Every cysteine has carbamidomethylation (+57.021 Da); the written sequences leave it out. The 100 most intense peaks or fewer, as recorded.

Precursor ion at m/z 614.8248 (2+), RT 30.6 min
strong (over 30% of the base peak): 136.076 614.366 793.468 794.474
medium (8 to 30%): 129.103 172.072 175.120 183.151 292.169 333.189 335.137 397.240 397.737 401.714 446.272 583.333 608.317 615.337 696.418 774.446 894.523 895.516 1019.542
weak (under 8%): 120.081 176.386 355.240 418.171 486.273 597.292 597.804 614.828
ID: no peptide assigned
Observed mass: 1227.635 Da

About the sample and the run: Protein cleavage by trypsin. Acquisition was done on Q Exactive HF.